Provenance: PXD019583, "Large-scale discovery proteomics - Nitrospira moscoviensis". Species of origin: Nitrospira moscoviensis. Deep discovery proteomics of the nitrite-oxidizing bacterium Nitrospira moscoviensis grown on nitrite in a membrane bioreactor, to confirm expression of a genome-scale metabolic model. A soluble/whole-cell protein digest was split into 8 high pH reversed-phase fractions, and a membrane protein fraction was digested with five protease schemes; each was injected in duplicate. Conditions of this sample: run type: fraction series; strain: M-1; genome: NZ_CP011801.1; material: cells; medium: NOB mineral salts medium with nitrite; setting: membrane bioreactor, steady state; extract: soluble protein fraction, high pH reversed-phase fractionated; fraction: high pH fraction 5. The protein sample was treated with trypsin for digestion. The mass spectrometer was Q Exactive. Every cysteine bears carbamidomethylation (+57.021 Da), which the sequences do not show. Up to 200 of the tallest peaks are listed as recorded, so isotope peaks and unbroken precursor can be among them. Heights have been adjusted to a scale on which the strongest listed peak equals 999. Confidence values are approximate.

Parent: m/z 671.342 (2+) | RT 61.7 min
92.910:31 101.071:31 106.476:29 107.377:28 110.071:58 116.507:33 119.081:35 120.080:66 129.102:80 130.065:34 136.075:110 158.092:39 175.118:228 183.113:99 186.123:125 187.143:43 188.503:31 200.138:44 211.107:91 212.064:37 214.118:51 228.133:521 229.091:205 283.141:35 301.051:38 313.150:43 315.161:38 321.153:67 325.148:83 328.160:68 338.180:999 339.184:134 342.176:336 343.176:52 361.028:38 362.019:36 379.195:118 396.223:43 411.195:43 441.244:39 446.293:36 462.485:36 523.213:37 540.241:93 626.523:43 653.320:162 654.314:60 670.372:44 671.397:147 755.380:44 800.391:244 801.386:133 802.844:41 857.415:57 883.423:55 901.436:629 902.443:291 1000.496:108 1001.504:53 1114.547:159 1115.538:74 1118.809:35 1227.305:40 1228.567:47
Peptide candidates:
  INNVTFLSDYR - 99%
Mods: none
Share of listed intensity explained: 71%
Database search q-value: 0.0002
Protein: Putative thiol peroxidase (Modular protein) (NITMOv2_1093, A0A0K2G9J1)
Protein positions: 150-160
Organism: Nitrospira moscoviensis
Order not fixed by the main ion series: I1-N2, S8-D9
Identified fragments: 120.080: immonium F, 136.075: immonium Y, 158.092: y1-NH3, 175.118: y1, 186.123: internal-NV-CO, 200.138: a2, 211.107: b2-NH3, 214.118: internal-NV, 228.133: b2, 229.091: internal-NN, 321.153: y2-NH3, 325.148: b3-NH3, 328.160: internal-NNV, 338.180: y2, 339.184: y2 isotope, 342.176: b3, 343.176: b3 isotope, 441.244: b4, 523.213: y4-NH3, 540.241: y4, 653.320: y5, 800.391: y6, 883.423: y7-H2O, 901.436: y7, 902.443: y7 isotope, 1114.547: y9